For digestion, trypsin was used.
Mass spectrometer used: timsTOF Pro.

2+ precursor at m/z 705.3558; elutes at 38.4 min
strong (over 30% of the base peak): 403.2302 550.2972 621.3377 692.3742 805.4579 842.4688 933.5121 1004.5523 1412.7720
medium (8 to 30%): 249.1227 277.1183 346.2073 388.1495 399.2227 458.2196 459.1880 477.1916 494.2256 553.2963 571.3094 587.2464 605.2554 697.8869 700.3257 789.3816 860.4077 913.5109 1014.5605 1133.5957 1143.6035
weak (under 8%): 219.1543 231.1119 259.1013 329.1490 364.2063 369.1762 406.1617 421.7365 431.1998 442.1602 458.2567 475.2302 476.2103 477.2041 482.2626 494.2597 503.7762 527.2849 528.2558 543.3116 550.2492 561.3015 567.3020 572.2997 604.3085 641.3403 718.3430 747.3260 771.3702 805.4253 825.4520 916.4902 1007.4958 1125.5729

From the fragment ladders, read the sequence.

The precursor has m/z 705.3558 and charge 2+, which gives a neutral mass of 1408.697 Da.

Reading the y ions from the C-terminus, with water plus a proton (19.018) as the start:
y ion 346.2073: +327.1895 = a gap (residues unknown)
y ion 403.2302: +57.0229 = G
y ion 550.2972: +147.0670 = F
y ion 621.3377: +71.0405 = A
y ion 692.3742: +71.0365 = A
y ion 805.4579: +113.0837 = L/I
y ion 933.5121: +128.0542 = Q
y ion 1004.5523: +71.0402 = A
y ion 1133.5957: +129.0434 = E
Remaining mass between the last y ion and MH+: 276.11 = a gap (could be E + F, in either order)

Stepping through the b ions from the N-terminus, beginning from a proton (1.007):
b2 277.1183: +276.1110 = a gap (could be E + F, in either order)
b3 406.1617: +129.0434 = E
b4 477.2041: +71.0424 = A
b5 605.2554: +128.0513 = Q
b6 718.3430: +113.0876 = L/I
b7 789.3816: +71.0386 = A
b8 860.4077: +71.0261 = A
b9 1007.4958: +147.0881 = F

These steps get as far as [gap 276.1110]EAQLAAFG[gap 327.1895], leaving the gaps open. Leu and Ile weigh the same, so both are written L.

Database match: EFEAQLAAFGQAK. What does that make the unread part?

276.1110 Da is EF, whose residues add up to 276.111.
327.1895 Da is QAK, whose residues add up to 327.191.
Whole peptide: calculated 1408.699 Da, measured 1408.697.

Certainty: 99%
Peak annotations: 346.2073 -> y3; 403.2302 -> y4; 550.2972 -> y5; 621.3377 -> y6; 692.3742 -> y7; 805.4579 -> y8; 933.5121 -> y9; 1004.5523 -> y10; 1133.5957 -> y11; 567.3020 -> y11^2+; 277.1183 -> b2; 406.1617 -> b3; 477.2041 -> b4; 605.2554 -> b5; 718.3430 -> b6; 789.3816 -> b7; 860.4077 -> b8; 1007.4958 -> b9; 604.3085 -> y6-NH3; 916.4902 -> y9-NH3; 494.2597 -> y10-NH3^2+; 388.1495 -> b3-H2O; 459.1880 -> b4-H2O; 587.2464 -> b5-H2O; 700.3257 -> b6-H2O; 771.3702 -> b7-H2O; 249.1227 -> a2